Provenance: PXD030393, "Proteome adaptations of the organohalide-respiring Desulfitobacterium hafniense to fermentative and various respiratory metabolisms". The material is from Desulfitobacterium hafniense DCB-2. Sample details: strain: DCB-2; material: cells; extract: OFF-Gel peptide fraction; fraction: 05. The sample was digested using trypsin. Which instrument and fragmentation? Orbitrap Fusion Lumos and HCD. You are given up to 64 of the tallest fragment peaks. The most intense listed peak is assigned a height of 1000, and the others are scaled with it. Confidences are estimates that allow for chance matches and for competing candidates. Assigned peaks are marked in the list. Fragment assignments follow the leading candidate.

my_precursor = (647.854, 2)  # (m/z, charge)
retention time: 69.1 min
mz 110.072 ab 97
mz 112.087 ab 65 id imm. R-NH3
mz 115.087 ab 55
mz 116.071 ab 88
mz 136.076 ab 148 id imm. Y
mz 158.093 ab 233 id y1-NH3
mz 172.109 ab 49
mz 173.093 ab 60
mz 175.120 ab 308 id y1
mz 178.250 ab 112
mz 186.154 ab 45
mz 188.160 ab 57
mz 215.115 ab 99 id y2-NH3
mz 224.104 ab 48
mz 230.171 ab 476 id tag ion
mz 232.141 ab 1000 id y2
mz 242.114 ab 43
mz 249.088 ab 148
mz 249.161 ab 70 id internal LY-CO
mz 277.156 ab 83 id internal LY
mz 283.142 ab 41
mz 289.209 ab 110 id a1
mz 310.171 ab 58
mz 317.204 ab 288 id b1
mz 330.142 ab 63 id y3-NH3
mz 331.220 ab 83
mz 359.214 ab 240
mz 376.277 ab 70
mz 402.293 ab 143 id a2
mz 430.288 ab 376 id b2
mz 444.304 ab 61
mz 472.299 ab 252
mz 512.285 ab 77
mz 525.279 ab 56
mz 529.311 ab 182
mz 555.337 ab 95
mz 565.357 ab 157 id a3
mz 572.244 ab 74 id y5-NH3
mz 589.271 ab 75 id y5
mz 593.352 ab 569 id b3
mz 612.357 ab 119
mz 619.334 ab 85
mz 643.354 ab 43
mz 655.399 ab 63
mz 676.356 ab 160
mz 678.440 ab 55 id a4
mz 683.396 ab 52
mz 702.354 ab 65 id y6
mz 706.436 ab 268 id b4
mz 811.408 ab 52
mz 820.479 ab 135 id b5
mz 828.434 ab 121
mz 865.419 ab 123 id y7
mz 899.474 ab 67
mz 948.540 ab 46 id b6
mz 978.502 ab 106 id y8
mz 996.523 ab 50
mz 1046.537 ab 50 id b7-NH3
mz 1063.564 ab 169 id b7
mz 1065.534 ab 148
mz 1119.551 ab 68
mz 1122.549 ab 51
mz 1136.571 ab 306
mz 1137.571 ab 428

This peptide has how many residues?
It has 9 residues.

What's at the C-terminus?
Arginine, written R.

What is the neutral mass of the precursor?
1293.693 Da, i.e. (m/z − 1.00728) × 2.

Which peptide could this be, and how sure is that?
(+229.16)-SLYLNQDGR
Reliability: 0.99
Could also be: -

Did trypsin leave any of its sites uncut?
It has none.

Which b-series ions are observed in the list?
b1, b2, b3, b4, b5, b6 and b7.